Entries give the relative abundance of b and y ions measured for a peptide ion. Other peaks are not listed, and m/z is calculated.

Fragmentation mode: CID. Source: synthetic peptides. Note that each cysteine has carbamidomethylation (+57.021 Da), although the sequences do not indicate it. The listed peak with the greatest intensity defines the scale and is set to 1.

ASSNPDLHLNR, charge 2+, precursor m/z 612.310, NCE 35
175.119=0.030(y1) 289.162=0.110(y2) 326.698=0.010(y5²⁺) 360.151=0.070(b4) 384.212=0.050(y6²⁺)
402.246=0.240(y3) 411.691=0.010(b8²⁺) 432.738=0.340(y7²⁺) 457.204=0.030(b5) 489.759=0.370(y8²⁺)
525.254=0.050(b10²⁺) 533.275=0.480(y9²⁺) 539.305=0.400(y4) 572.231=0.160(b6) 576.791=0.220(y10²⁺)
652.389=0.290(y5) 685.315=0.050(b7) 767.416=0.090(y6) 822.374=0.120(b8) 864.469=1.000(y7)
935.458=0.130(b9) 978.512=0.090(y8) 1049.501=0.110(b10) 1065.544=0.040(y9)

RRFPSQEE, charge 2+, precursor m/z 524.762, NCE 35
277.103=0.020(y2) 279.169=0.030(b4²⁺) 313.210=0.070(b2) 322.685=0.040(b5²⁺) 386.714=0.170(b6²⁺)
405.162=0.030(y3) 446.712=0.020(y7²⁺) 451.236=0.770(b7²⁺) 460.278=1.000(b3) 492.194=0.030(y4)
589.246=0.170(y5) 736.315=0.120(y6) 892.416=0.020(y7)

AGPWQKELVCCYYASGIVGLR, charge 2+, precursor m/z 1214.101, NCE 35
345.224=0.030(y3) 412.198=0.121(b4) 444.293=0.136(y4) 540.257=0.182(b5) 557.377=0.045(y5)
614.398=0.151(y6) 629.816=0.015(y11²⁺) 668.352=0.091(b6) 701.430=0.288(y7) 709.831=0.030(y12²⁺)
759.366=0.030(y13²⁺) 772.468=0.333(y8) 797.394=0.182(b7) 828.371=0.030(b13²⁺) 863.889=0.030(b14²⁺)
880.429=0.045(y15²⁺) 907.405=0.030(b15²⁺) 910.478=0.258(b8) 935.531=0.379(y9) 944.476=0.091(y16²⁺)
992.458=0.091(b17²⁺) 1008.506=0.106(y17²⁺) 1009.547=0.561(b9) 1041.992=0.061(b18²⁺) 1070.503=0.030(b19²⁺)
1098.594=0.212(y10) 1101.545=0.061(y18²⁺) 1127.045=0.106(b20²⁺) 1150.072=0.045(y19²⁺) 1169.577=0.212(b10)
1178.583=0.091(y20²⁺) 1258.625=0.273(y11) 1329.608=0.045(b11) 1418.656=1.000(y12) 1492.671=0.061(b12)
1517.724=0.348(y13) 1630.808=0.273(y14) 1655.734=0.030(b13) 1726.772=0.045(b14) 1759.851=0.197(y15)
1813.804=0.030(b15) 1870.825=0.030(b16) 1887.946=0.061(y16) 1983.909=0.015(b17)

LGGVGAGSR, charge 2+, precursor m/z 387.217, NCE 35
171.113=0.110(b2) 175.119=0.030(y1) 228.134=0.080(b3) 262.151=0.020(y2) 273.653=0.020(y6²⁺)
302.164=0.050(y7²⁺) 319.172=0.180(y3) 327.203=0.380(b4) 330.675=0.030(y8²⁺) 447.231=1.000(y5)
455.261=0.100(b6) 512.283=0.010(b7) 546.299=0.070(y6) 599.315=0.010(b8) 603.321=0.250(y7)
660.342=0.160(y8)

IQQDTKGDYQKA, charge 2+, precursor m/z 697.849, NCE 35
218.150=0.180(y2) 242.150=0.430(b2) 341.164=0.030(y6²⁺) 346.208=0.070(y3) 370.208=0.150(b3)
455.735=0.150(y8²⁺) 485.235=0.190(b4) 509.272=0.660(y4) 525.249=0.040(b9²⁺) 577.278=0.470(y10²⁺)
586.283=0.120(b5) 589.278=0.150(b10²⁺) 624.299=0.180(y5) 641.307=0.190(y11²⁺) 653.325=0.420(b11²⁺)
681.320=0.780(y6) 771.400=0.070(b7) 809.415=0.260(y7) 886.427=1.000(b8) 910.463=0.680(y8)
1025.490=0.290(y9) 1049.490=0.190(b9) 1153.548=0.630(y10) 1177.548=0.880(b10) 1281.607=0.040(y11)

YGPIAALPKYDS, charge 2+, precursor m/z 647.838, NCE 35
221.077=0.062(y2) 318.145=0.025(b3) 384.140=0.025(y3) 431.229=0.099(b4) 456.271=0.025(b9²⁺)
489.269=0.025(y9²⁺) 502.266=0.309(b5) 512.235=0.049(y4) 537.803=0.617(b10²⁺) 566.306=0.049(y11²⁺)
573.303=0.358(b6) 595.316=1.000(b11²⁺) 609.288=0.876(y5) 686.387=0.519(b7) 722.372=0.407(y6)
783.440=0.025(b8) 793.409=0.704(y7) 864.446=0.457(y8) 911.535=0.037(b9) 977.530=0.037(y9)
1074.598=0.198(b10) 1189.625=0.037(b11)

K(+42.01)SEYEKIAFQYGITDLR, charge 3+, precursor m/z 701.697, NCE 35
258.145=0.040(b2) 275.629=0.040(b4²⁺) 288.203=0.210(y2) 309.184=0.030(y5²⁺) 340.150=0.020(b5²⁺)
387.187=0.030(b3) 403.230=0.110(y3) 404.198=0.070(b6²⁺) 419.227=0.070(y7²⁺) 460.740=0.110(b7²⁺)
483.256=0.070(y8²⁺) 496.258=0.160(b8²⁺) 504.278=0.250(y4) 550.251=0.020(b4) 556.790=0.170(y9²⁺)
569.793=0.360(b9²⁺) 592.309=0.120(y10²⁺) 617.362=0.210(y5) 633.822=0.300(b10²⁺) 648.851=0.140(y11²⁺)
674.383=1.000(y6) 679.293=0.290(b5) 712.898=0.050(y12²⁺) 715.354=0.430(b11²⁺) 743.864=0.300(b12²⁺)
800.406=0.320(b13²⁺) 807.388=0.090(b6) 837.446=0.520(y7) 850.930=0.150(b14²⁺) 858.951=0.080(y14²⁺)
908.444=0.200(b15²⁺) 920.472=0.220(b7) 923.473=0.120(y15²⁺) 964.986=0.130(b16²⁺) 965.505=0.200(y8)
966.989=0.090(y16²⁺) 991.509=0.160(b8) 1112.573=0.120(y9) 1138.578=0.150(b9) 1183.611=0.060(y10)
1266.636=0.060(b10) 1429.700=0.010(b11)

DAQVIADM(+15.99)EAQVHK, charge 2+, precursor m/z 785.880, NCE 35
284.172=0.090(y2) 315.130=0.260(b3) 383.240=0.110(y3) 414.198=0.390(b4) 487.224=0.010(y8²⁺)
511.299=0.120(y4) 522.743=0.030(y9²⁺) 527.282=0.200(b5) 579.285=0.070(y10²⁺) 582.336=0.130(y5)
598.320=0.120(b6) 628.819=0.180(y11²⁺) 692.848=0.090(y12²⁺) 711.378=0.110(y6) 712.827=0.060(b13²⁺)
713.346=0.090(b7) 728.367=0.170(y13²⁺) 858.414=0.270(y7) 860.382=0.040(b8) 973.441=0.410(y8)
989.424=0.070(b9) 1044.478=1.000(y9) 1060.462=0.120(b10) 1157.562=0.620(y10) 1188.520=0.080(b11)
1256.630=0.140(y11) 1287.589=0.170(b12) 1424.647=0.120(b13)